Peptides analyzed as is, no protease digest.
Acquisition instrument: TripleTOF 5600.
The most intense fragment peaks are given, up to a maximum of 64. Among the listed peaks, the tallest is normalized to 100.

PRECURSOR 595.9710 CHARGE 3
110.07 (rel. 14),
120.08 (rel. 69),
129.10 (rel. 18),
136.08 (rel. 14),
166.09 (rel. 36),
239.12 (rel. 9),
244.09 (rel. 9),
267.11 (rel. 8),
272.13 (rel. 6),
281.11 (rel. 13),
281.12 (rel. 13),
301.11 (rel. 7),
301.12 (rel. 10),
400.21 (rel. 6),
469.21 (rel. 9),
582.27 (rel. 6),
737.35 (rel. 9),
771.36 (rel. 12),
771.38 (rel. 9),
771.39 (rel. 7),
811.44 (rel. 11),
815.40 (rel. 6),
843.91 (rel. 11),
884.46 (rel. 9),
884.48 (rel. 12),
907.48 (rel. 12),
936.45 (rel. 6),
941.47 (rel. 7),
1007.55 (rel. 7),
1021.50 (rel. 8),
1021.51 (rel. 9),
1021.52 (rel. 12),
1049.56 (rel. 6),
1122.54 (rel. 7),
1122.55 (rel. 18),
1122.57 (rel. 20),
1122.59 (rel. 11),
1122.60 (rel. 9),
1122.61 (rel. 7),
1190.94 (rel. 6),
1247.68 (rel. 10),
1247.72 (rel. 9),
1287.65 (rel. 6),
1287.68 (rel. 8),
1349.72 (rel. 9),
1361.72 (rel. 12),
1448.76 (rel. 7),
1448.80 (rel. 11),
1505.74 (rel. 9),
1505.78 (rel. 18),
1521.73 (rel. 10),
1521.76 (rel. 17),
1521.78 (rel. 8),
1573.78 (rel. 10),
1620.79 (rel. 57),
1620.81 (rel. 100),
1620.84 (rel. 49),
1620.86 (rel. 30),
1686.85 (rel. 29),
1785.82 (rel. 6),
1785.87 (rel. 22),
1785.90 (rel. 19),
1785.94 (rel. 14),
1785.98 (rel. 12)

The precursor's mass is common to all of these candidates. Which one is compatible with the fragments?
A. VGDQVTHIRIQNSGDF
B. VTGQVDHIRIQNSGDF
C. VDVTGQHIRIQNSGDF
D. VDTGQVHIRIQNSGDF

VGDQVTHIRIQNSGDF, candidate A. Count of matched b and y ions: 15 for A, 12 for B, 12 for C and 12 for D.

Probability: 0.99
Matched peaks:
120.08  F immonium
129.10  a2
166.09  y1
272.13  b3
281.11  y2
301.12  internal-GDQ
582.27  b6-H2O
737.35  b7
815.40  y14 2+
843.91  y15 2+
936.45  y8
1049.56  y9
1247.68  b11
1287.65  y11
1361.72  b12
1448.76  b13
1505.78  b14
1620.81  b15
1686.85  y15
1785.90  p